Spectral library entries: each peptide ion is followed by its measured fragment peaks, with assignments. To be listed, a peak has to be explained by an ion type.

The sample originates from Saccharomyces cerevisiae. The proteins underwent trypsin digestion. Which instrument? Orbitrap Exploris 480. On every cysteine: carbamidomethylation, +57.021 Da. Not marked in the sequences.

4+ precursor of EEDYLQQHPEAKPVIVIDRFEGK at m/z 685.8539
101.071	7	imm Q
102.055	16	a1
110.072	16	imm H
129.102	28	y1-H2O
130.087	5	y1-NH3
136.076	100	imm Y
147.114	9	y1
204.135	17	y2
231.098	28	a2
241.083	31	b2-H2O
298.142	7	internal-PEA
310.212	5	internal-PVI
356.111	27	b3-H2O
394.187	8	internal-QQH
426.240	10	internal-PEAK
519.177	10	b4-H2O
612.345	5	y16³⁺
636.348	11	y5
636.870	20	y11²⁺
637.369	28	y11²⁺ M+1
735.422	11	y19³⁺
736.445	5	y13²⁺
736.947	5	y13²⁺ M+1
751.380	15	y6
849.484	24	y15²⁺
864.460	29	y7
909.023	7	y16-H2O²⁺
918.023	8	y16²⁺
963.527	41	y8
973.540	8	y17-NH3²⁺
1037.547	5	y18-NH3²⁺
1076.610	24	y9
1175.685	8	y10
1272.737	27	y11
1273.733	32	y11 M+1
Probability correct: 99%

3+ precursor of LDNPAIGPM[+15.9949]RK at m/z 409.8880
112.087	6	imm R-NH3
129.102	41	y1-H2O
130.087	12	y1-NH3
147.113	11	y1
201.124	30	a2
229.119	30	b2
282.184	12	internal-PAI
283.143	10	internal-NPA
302.666	15	y5²⁺
327.133	21	internal-DNP
339.205	8	internal-PAIG
343.162	9	b3
359.209	18	y6²⁺
394.727	9	y7²⁺
398.169	17	internal-DNPA
443.252	91	y8²⁺
500.278	12	y9²⁺
540.324	56	y5-CH4SO
547.307	20	y4
557.787	9	y10²⁺
604.325	100	y5
653.411	52	y6-CH4SO
717.404	55	y6
724.453	19	y7-CH4SO
788.447	25	y7
Probability correct: 99%

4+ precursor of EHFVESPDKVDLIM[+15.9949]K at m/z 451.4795
102.055	60	a1
110.072	26	imm H
120.081	37	imm F
129.102	100	y1-H2O
130.086	18	y1-NH3
147.114	38	y1
157.097	8	internal-SP-CO
185.092	18	internal-SP
201.124	10	internal-VE-CO
213.087	11	internal-PD
229.118	9	internal-VE
230.150	16	y2-CH4SO
249.099	51	b2-H2O
267.109	70	b2
294.149	39	y2
341.183	10	internal-PDK
343.196	8	internal-DKV
358.868	26	y9³⁺
396.165	41	b3-H2O
407.231	21	y3
414.177	98	b3
431.757	15	y7²⁺
489.270	14	y8²⁺
495.235	17	b4-H2O
505.800	30	y9-CH4SO²⁺
513.248	26	b4
537.795	61	y9²⁺
549.314	10	y10-CH4SO²⁺
555.274	11	internal-PDKVD
581.313	15	y10²⁺
624.279	11	b5-H2O
635.343	13	y5
670.414	22	y6-CH4SO
734.412	14	y6
862.503	11	y7
977.532	10	y8
Probability correct: 99%

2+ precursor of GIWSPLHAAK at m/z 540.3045
110.071	9	imm H
129.102	23	y1-H2O
130.086	11	y1-NH3
143.118	77	a2
147.113	20	y1
159.092	100	imm W
171.113	13	b2
209.104	4	internal-HA
218.151	3	y2
246.124	8	internal-WS-CO
274.119	14	internal-WS
289.188	8	y3
318.696	9	y6²⁺
348.203	4	internal-PLH
357.192	8	b3
419.244	5	internal-PLHA
426.248	22	y4
435.237	5	internal-SPLH
444.225	6	b4
446.246	4	y8-H2O²⁺
446.736	28	y8-NH3²⁺
455.254	8	y8²⁺
636.382	73	y6
705.404	4	y7-H2O
723.414	59	y7
891.489	5	y8-H2O
909.493	43	y8
Probability correct: 99%